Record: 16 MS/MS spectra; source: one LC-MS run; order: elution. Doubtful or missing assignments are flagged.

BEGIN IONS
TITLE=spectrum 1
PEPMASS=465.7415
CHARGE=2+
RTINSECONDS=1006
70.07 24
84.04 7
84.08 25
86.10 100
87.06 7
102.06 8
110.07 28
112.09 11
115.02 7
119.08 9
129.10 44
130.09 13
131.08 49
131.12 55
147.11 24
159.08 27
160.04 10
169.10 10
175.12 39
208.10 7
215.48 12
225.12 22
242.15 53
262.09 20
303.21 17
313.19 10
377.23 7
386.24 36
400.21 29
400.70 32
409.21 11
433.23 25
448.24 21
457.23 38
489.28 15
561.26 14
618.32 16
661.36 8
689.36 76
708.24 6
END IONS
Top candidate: REENLNR, probability 45%; or GRVGGAGGDGK, probability 20%
Peak identities for the leading candidate:
* 84.04 = imm E-H2O
* 86.10 = imm L/I
* 87.06 = imm N
* 102.06 = imm E
* 112.09 = imm R-NH3
* 175.12 = y1
* 457.23 = prec-NH3(2+)

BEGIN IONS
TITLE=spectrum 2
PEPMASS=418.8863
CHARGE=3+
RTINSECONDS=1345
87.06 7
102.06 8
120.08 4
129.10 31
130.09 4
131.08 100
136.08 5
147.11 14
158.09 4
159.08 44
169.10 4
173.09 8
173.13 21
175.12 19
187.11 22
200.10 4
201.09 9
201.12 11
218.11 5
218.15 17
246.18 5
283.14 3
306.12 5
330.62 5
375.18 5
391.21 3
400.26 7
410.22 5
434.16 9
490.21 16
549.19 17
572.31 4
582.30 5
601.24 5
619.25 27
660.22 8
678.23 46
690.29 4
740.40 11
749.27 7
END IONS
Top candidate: DVDGKPAASAPAR, probability 75%; or TAGSAAQAEHLAK, probability 5%
Peak identities for the leading candidate:
* 158.09 = y1-NH3
* 175.12 = y1
* 187.11 = a2
* 572.31 = y6
* 740.40 = y8

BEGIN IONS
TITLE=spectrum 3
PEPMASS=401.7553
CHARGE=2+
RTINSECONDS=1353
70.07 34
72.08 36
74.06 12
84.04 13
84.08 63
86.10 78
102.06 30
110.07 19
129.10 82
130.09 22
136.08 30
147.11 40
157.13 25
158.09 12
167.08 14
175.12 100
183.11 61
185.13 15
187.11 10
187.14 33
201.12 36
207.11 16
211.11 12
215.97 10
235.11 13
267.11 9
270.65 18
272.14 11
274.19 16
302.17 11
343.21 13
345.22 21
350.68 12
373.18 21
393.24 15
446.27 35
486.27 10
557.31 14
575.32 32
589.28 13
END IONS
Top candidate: KLETALK, probability 60%
Peak identities:
* 74.06 = imm T
* 84.04 = imm E-H2O
* 84.08 = imm K-NH3
* 86.10 = imm L/I
* 102.06 = imm E
* 129.10 = y1-H2O
* 130.09 = y1-NH3
* 147.11 = y1
* 393.24 = prec-NH3(2+)

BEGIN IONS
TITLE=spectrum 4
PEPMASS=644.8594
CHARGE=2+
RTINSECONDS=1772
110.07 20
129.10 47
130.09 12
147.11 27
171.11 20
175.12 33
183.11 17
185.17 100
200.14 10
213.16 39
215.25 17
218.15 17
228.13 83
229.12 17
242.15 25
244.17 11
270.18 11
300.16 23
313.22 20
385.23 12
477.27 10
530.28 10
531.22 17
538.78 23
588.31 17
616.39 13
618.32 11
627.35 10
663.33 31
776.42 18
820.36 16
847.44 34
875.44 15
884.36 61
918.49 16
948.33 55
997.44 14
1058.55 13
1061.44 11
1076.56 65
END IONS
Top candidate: LVGTAALGESKDK, probability 99%
Peak identities:
* 129.10 = y1-H2O
* 130.09 = y1-NH3
* 147.11 = y1
* 171.11 = int(LG)
* 185.17 = a2
* 213.16 = b2
* 242.15 = int(ALG)
* 270.18 = b3
* 300.16 = int(LGE)
* 477.27 = y4
* 538.78 = y11(2+)
* 588.31 = y12(2+)
* 663.33 = y6
* 776.42 = y7
* 847.44 = y8
* 918.49 = y9
* 1058.55 = y11-H2O
* 1076.56 = y11

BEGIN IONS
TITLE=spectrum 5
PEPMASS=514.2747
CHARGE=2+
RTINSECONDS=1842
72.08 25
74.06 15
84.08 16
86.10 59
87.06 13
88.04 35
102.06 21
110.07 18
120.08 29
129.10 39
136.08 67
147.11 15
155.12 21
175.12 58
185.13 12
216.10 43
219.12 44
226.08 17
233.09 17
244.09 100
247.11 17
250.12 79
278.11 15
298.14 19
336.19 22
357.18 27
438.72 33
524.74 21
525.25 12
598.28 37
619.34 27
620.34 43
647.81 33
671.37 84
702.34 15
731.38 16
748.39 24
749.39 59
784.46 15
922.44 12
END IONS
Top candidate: NEIPAEVQK, probability 90%
Peak identities:
* 72.08 = imm V
* 84.08 = imm K-NH3
* 86.10 = imm L/I
* 87.06 = a1
* 102.06 = imm E
* 129.10 = y1-H2O
* 147.11 = y1
* 216.10 = a2
* 226.08 = b2-H2O
* 244.09 = b2
* 298.14 = int(PAE)
* 336.19 = y6(2+)
* 357.18 = b3
* 671.37 = y6
* 784.46 = y7

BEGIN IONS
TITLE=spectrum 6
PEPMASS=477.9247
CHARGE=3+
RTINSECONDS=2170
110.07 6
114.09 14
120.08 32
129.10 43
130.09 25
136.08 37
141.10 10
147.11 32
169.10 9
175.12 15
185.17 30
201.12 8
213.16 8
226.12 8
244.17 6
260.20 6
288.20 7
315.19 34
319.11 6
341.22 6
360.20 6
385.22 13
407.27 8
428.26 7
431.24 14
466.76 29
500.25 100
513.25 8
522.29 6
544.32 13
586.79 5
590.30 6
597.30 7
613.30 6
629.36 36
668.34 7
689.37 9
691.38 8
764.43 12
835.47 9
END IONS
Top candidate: RLDDPANKDFLK, probability 99%
Peak identities:
* 120.08 = imm F
* 129.10 = y1-H2O
* 130.09 = y1-NH3
* 141.10 = int(PA-CO)
* 147.11 = y1
* 169.10 = int(PA)
* 260.20 = y2
* 385.22 = b3
* 407.27 = y3
* 466.76 = y8(2+)
* 500.25 = b4
* 513.25 = b9(2+)
* 522.29 = y4
* 586.79 = b10(2+)
* 597.30 = b5
* 668.34 = b6
* 764.43 = y6
* 835.47 = y7

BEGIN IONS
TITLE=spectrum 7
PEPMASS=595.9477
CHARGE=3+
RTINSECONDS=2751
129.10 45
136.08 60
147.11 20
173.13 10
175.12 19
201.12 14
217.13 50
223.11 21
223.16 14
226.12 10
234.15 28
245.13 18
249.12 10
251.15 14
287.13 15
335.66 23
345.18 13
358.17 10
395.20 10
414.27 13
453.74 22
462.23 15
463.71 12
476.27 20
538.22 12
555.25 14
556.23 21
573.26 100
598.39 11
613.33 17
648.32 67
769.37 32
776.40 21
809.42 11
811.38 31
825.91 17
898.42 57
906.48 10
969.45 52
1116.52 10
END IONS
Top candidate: NKDSQPFASYGDLESK, probability 99%
Peak identities:
* 129.10 = y1-H2O
* 136.08 = imm Y
* 147.11 = y1
* 217.13 = int(PF-CO)
* 223.11 = b4(2+)
* 226.12 = b2-NH3
* 234.15 = y2
* 245.13 = int(PF)
* 287.13 = b5(2+)
* 335.66 = b6(2+)
* 345.18 = y3-H2O
* 358.17 = b3
* 476.27 = y4
* 555.25 = b5-H2O
* 573.26 = b5
* 648.32 = y6
* 811.38 = y7
* 898.42 = y8
* 969.45 = y9
* 1116.52 = y10

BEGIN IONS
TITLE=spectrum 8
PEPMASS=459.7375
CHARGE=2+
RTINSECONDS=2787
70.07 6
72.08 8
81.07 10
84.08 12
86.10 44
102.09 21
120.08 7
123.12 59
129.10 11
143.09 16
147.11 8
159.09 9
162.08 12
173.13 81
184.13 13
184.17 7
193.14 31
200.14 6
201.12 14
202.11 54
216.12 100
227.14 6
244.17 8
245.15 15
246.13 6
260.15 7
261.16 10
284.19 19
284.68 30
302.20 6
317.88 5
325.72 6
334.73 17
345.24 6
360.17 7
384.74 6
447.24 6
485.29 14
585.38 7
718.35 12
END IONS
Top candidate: SLGDVWNK, probability 98%
Peak identities:
* 72.08 = imm V
* 84.08 = imm K-NH3
* 86.10 = imm L/I
* 129.10 = y1-H2O
* 147.11 = y1
* 159.09 = imm W
* 173.13 = a2
* 201.12 = b2
* 261.16 = y2
* 447.24 = y3
* 718.35 = y6

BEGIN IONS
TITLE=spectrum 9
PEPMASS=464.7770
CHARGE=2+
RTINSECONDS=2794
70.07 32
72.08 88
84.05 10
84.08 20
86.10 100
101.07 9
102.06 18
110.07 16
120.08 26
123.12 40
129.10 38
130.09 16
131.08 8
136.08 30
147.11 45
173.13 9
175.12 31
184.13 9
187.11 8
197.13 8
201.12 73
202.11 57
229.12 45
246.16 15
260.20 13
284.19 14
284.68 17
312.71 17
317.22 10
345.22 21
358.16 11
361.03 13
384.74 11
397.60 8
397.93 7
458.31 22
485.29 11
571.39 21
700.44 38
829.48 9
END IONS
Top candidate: VEELLVAR, probability 99%
Peak identities:
* 72.08 = imm V
* 84.05 = imm E-H2O
* 86.10 = imm L/I
* 102.06 = imm E
* 175.12 = y1
* 201.12 = a2
* 229.12 = b2
* 246.16 = y2
* 345.22 = y3
* 358.16 = b3
* 458.31 = y4
* 571.39 = y5
* 700.44 = y6
* 829.48 = y7

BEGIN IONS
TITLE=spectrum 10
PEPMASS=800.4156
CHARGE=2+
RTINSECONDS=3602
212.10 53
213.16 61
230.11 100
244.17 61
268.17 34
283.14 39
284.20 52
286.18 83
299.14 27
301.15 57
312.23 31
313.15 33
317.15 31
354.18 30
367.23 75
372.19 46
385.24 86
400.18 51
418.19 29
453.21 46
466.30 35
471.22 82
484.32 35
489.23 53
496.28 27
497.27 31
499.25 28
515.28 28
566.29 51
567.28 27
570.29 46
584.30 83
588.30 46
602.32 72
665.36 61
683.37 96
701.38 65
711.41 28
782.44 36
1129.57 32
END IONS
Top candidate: SAAAAVEAAVTGEEVPK, probability 90%
Peak identities:
* 212.10 = b3-H2O
* 230.11 = b3
* 244.17 = y2
* 283.14 = b4-H2O
* 301.15 = b4
* 354.18 = b5-H2O
* 372.19 = b5
* 1129.57 = y11

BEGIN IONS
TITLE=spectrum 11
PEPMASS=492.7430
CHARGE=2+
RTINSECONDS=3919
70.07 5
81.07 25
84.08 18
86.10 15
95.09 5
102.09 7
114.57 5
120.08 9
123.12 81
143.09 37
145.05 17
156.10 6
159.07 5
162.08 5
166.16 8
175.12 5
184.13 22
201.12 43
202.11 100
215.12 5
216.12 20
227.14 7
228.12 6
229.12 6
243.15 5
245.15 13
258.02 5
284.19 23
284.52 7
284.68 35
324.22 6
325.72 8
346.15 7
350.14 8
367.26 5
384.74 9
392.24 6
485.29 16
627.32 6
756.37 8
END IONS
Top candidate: DIEGTFFR, probability 90%
Peak identities:
* 86.10 = imm L/I
* 120.08 = imm F
* 175.12 = y1
* 201.12 = a2
* 229.12 = b2
* 627.32 = y5
* 756.37 = y6

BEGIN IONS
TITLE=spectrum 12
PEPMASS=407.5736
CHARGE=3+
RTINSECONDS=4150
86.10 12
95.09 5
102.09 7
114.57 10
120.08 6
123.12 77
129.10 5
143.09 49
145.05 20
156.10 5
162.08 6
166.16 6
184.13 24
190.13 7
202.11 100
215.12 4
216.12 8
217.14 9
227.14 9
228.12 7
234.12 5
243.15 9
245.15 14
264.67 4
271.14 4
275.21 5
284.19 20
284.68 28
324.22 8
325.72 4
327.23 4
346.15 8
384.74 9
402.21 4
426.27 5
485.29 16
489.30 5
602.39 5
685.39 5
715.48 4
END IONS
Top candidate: NFLMLLVDKK, probability 90%
Peak identities:
* 86.10 = imm L/I
* 120.08 = imm F
* 129.10 = y1-H2O
* 234.12 = a2
* 245.15 = y4(2+)
* 275.21 = y2
* 489.30 = y4
* 602.39 = y5
* 715.48 = y6

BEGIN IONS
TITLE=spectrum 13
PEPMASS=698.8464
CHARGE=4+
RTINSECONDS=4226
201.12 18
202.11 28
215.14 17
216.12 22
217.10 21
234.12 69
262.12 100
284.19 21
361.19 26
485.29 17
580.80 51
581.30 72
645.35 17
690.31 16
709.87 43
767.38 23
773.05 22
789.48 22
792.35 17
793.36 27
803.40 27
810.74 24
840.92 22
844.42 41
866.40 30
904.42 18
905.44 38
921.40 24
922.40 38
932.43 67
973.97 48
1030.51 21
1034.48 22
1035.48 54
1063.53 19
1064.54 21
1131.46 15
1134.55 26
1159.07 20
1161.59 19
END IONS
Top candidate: NFTIEQLHEFDGRDEATPAYVALR, probability 90%
Peak identities:
* 234.12 = a2
* 262.12 = b2
* 709.87 = y13(2+)
* 767.38 = y14(2+)
* 773.05 = y20(3+)
* 810.74 = y21(3+)
* 840.92 = y15(2+)
* 844.42 = y22(3+)
* 905.44 = y16(2+)
* 973.97 = y17(2+)
* 1030.51 = y18(2+)
* 1159.07 = y20(2+)

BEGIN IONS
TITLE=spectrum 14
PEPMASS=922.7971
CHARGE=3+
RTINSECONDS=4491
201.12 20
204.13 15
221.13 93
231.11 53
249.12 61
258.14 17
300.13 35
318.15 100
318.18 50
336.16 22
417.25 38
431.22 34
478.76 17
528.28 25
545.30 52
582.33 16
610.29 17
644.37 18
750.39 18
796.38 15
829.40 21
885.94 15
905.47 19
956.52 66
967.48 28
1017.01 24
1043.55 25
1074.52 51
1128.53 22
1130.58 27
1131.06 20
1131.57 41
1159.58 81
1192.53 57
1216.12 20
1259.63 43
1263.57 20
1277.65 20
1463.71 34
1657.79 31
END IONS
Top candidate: FTSLGIDVYIGHGEFSSPNTVQVNGK, probability 99%
Peak identities:
* 201.12 = int(SL)
* 204.13 = y2
* 221.13 = a2
* 231.11 = b2-H2O
* 249.12 = b2
* 258.14 = int(SLG)
* 318.15 = b3-H2O
* 318.18 = y3
* 336.16 = b3
* 417.25 = y4
* 478.76 = y9(2+)
* 528.28 = y5-NH3
* 545.30 = y5
* 644.37 = y6
* 829.40 = y16(2+)
* 885.94 = y17(2+)
* 956.52 = y9
* 967.48 = y18(2+)
* 1017.01 = y19(2+)
* 1043.55 = y10
* 1074.52 = y20(2+)
* 1130.58 = y11
* 1131.06 = y21(2+)
* 1131.57 = y21(2+) 13C
* 1159.58 = y22(2+)
* 1216.12 = y23(2+)
* 1259.63 = y24(2+)
* 1277.65 = y12
* 1463.71 = y14
* 1657.79 = y16

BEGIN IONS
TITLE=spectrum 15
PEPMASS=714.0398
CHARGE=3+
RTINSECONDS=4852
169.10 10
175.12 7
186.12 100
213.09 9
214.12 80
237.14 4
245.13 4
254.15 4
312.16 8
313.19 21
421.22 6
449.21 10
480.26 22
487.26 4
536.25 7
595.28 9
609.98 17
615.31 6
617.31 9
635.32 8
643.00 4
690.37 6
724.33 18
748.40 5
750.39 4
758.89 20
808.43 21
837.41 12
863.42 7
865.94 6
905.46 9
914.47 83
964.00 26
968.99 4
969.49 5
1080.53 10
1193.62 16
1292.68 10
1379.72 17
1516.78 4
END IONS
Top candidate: NVVPDVHSVLDKIEDFSAR, probability 99%
Peak identities:
* 175.12 = y1
* 186.12 = a2
* 213.09 = int(PD)
* 214.12 = b2
* 237.14 = int(VH)
* 312.16 = int(VPD)
* 313.19 = b3
* 449.21 = int(PDVH)
* 480.26 = y4
* 536.25 = int(PDVHS)
* 595.28 = y5
* 609.98 = y16(3+)
* 635.32 = int(PDVHSV)
* 643.00 = y17(3+)
* 690.37 = y12(2+)
* 724.33 = y6
* 758.89 = y13(2+)
* 808.43 = y14(2+)
* 837.41 = y7
* 865.94 = y15(2+)
* 905.46 = y16-H2O(2+)
* 914.47 = y16(2+)
* 964.00 = y17(2+)
* 1080.53 = y9
* 1193.62 = y10
* 1292.68 = y11
* 1379.72 = y12
* 1516.78 = y13

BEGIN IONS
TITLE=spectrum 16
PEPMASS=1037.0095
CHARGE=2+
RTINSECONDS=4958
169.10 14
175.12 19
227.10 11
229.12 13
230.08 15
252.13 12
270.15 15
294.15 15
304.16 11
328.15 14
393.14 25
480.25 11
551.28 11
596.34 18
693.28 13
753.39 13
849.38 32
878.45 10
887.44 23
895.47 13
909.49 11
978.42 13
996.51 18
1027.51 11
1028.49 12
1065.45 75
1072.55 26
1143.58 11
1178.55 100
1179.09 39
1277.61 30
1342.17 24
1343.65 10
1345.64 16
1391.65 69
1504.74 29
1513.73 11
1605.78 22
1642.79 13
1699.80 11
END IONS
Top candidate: LDAPATLNVISEGVEMEER, probability 99%
Peak identities:
* 169.10 = int(AP)
* 175.12 = y1
* 229.12 = b2
* 252.13 = int(PAT-H2O)
* 270.15 = int(PAT)
* 304.16 = y2
* 551.28 = b6-H2O
* 596.34 = int(PATLNV)
* 693.28 = y5
* 849.38 = y7
* 887.44 = y16(2+)
* 978.42 = y8
* 1028.49 = prec-NH3(2+)
* 1065.45 = y9
* 1178.55 = y10
* 1277.61 = y11
* 1391.65 = y12
* 1504.74 = y13
* 1605.78 = y14

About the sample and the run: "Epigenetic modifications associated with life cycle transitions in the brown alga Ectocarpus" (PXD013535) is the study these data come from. The sample derives from Ectocarpus siliculosus. The sample: strain: Ec32; material: histones from isolated nuclei; extract: acid-extracted histones, SDS-PAGE gel band, protease digest. Protease used: trypsin. Which instrument and fragmentation? Q Exactive HF-X and HCD.